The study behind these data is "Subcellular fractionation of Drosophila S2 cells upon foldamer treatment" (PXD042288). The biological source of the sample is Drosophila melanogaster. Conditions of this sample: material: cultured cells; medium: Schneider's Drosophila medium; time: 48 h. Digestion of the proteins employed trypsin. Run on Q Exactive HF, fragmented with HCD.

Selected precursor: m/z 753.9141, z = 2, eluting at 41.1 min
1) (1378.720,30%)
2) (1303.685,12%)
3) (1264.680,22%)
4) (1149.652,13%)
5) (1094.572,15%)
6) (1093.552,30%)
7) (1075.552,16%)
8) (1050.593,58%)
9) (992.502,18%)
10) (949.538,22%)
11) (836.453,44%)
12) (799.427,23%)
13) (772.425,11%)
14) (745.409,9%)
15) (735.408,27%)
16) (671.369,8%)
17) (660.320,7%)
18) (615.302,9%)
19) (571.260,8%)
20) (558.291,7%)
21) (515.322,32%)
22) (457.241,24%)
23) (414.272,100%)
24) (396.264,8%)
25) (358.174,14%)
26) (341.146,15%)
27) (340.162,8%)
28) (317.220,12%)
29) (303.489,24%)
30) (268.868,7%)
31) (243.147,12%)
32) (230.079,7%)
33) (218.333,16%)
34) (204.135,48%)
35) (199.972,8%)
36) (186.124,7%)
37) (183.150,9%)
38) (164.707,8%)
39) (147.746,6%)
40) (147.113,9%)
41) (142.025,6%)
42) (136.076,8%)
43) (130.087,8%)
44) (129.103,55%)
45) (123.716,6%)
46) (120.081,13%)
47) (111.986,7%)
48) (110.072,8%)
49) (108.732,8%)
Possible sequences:
* KNDVTLTGYTPLGK: 99%
Modifications: none
Chemical formula: C67H111N17O22
Share of listed intensity explained: 79%
Cleavages seen: 12 of 13
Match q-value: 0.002
Protein match: RH46018p (Ar2, Q8SXE8)
Measured neutral mass: 1505.814 Da
Order not shown by the fragments: G8-Y9
Assignments:
1) (1378.720,30%) y13
2) (1303.685,12%) b12
3) (1264.680,22%) y12
4) (1149.652,13%) y11
5) (1094.572,15%) ?
6) (1093.552,30%) b10
7) (1075.552,16%) b10-18
8) (1050.593,58%) y10
9) (992.502,18%) b9
10) (949.538,22%) y9
11) (836.453,44%) y8
12) (799.427,23%) ?
13) (772.425,11%) b7
14) (745.409,9%) precursor-17^2
15) (735.408,27%) y7
16) (671.369,8%) b6
17) (660.320,7%) ?
18) (615.302,9%) ?
19) (571.260,8%) ?
20) (558.291,7%) b5
21) (515.322,32%) y5
22) (457.241,24%) b4
23) (414.272,100%) y4
24) (396.264,8%) y4-18
25) (358.174,14%) b3
26) (341.146,15%) b3-17
27) (340.162,8%) b3-18
28) (317.220,12%) y3
29) (303.489,24%) ?
30) (268.868,7%) ?
31) (243.147,12%) b2
32) (230.079,7%) internal ND
33) (218.333,16%) ?
34) (204.135,48%) y2
35) (199.972,8%) ?
36) (186.124,7%) y2-18
37) (183.150,9%) ?
38) (164.707,8%) ?
39) (147.746,6%) ?
40) (147.113,9%) y1
41) (142.025,6%) ?
42) (136.076,8%) Imm-Y
43) (130.087,8%) y1-17
44) (129.103,55%) y1-18
45) (123.716,6%) ?
46) (120.081,13%) ?
47) (111.986,7%) ?
48) (110.072,8%) ?
49) (108.732,8%) ?